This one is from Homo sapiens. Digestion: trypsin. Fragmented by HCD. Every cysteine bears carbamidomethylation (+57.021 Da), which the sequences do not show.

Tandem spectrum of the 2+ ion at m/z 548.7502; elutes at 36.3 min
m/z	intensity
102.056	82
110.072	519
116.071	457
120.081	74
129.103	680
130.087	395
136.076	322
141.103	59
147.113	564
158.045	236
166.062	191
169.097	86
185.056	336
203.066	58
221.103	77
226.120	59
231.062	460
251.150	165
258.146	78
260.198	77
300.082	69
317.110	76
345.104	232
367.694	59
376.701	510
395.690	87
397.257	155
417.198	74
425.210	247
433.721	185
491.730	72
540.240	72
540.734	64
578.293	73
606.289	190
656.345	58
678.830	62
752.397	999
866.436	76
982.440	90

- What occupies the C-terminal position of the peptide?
  Lysine, K.

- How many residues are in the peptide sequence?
  It has 9 residues.

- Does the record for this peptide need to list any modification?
  Yes. To report: deamidation on N1.

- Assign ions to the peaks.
  147.113 y1 | 260.198 y2 | 397.257 y3 | 752.397 y6 | 376.701 y6²⁺ | 866.436 y7 | 433.721 y7²⁺ | 231.062 b2 | 345.104 b3 | 129.103 y1-H2O | 130.087 y1-NH3 | 367.694 y6-H2O²⁺ | 425.210 y7-NH3²⁺ | 203.066 a2 | 317.110 a3 | 540.240 prec-NH3²⁺ | 251.150 internal HL | 606.289 internal PEEHL | 102.056 imm E | 110.072 imm H

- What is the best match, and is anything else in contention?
  N(deam)DNPEEHLK
Estimated confidence: 0.99

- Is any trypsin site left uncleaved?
  No, none.

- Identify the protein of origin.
  Transport and Golgi organization protein 1 homolog (MIA3, Q5JRA6), residues 855 to 863.

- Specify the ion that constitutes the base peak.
  m/z 752.397: y6, the last 6 residues (PEEHLK), charge 1+.

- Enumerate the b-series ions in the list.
  b2 and b3.